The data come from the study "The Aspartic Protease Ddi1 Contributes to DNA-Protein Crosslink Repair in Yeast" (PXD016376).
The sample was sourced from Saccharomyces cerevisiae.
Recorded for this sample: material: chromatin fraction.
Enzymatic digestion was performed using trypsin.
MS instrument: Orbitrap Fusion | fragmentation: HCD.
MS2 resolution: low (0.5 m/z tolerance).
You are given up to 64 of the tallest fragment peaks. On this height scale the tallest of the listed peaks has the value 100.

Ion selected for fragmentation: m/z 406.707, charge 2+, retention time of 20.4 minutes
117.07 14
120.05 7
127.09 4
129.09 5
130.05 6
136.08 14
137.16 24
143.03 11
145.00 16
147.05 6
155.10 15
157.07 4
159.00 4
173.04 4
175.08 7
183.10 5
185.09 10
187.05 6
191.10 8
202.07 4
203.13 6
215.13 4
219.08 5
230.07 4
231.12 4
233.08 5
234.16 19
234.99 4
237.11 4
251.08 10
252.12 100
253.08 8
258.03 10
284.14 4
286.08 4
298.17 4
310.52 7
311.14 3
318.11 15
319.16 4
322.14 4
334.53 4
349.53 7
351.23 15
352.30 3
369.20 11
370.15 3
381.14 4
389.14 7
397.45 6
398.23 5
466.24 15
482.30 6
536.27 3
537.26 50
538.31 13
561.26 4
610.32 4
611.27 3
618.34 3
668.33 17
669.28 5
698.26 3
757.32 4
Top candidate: GSMADVPK(+8.01)
Match probability: 0.99
Not ruled out: n/a
Modified residues: a heavy SILAC label on K8; Intensity explained: 56%; Bonds covered: 6 of 7; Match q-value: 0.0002
Annotation: 155.10: y1; 252.12: y2; 351.23: y3; 466.24: y4; 537.26: y5; 668.33: y6; 145.00: b2; 561.26: b6; 137.16: y1-H2O; 234.16: y2-H2O; 369.20: y7-H2O++; 127.09: b2-H2O; 258.03: b3-H2O; 117.07: a2; 352.30: y3 isotope; 538.31: y5 isotope; 669.28: y6 isotope